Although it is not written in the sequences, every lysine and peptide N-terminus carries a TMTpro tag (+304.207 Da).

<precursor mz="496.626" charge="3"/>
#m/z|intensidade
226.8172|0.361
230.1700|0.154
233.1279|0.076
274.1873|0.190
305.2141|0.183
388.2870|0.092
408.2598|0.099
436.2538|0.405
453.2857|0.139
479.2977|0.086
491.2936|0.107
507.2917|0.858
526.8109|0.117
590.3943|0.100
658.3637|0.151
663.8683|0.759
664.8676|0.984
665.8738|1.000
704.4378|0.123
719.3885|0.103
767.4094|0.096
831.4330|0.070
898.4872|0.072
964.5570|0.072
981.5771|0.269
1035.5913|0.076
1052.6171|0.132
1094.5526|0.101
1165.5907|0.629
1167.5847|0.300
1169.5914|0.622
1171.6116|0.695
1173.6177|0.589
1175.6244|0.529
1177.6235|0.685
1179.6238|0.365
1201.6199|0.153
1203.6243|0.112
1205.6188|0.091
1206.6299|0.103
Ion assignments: 981.5771 y5, 491.2936 y5²⁺, 1052.6171 y6 +A, 526.8109 y6²⁺, 436.2538 b1 +M, 507.2917 b2 +A, 767.4094 b4 +PY, 590.3943 y2-NH3, 704.4378 y3-NH3, 964.5570 y5-NH3, 1035.5913 y6-NH3, 408.2598 a1, 479.2977 a2, 305.2141 cleaved tag
Peptide candidates:
  MAPYNKR [90%]
PTMs: only the fixed ones; Molecular formula: C54[13C]14H112N14[15N]4O16S; Theoretical neutral mass: 1486.8575 Da; Backbone bonds with an ion: 3 of 6; Species: Bdellovibrio bacteriovorus; Order not fixed by the main ion series: P3-Y4, N5-R7

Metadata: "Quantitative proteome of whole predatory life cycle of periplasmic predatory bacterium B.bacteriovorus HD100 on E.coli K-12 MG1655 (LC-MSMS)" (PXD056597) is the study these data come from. Organism of origin: Bdellovibrio bacteriovorus HD100. Sample details: strain: HD100 and K-12 MG1655; material: cell pellet; genotype: wild type; medium: Ca/HEPES buffer. The peptides result from digestion with trypsin. The experiment used Orbitrap Fusion Lumos as its mass spectrometer.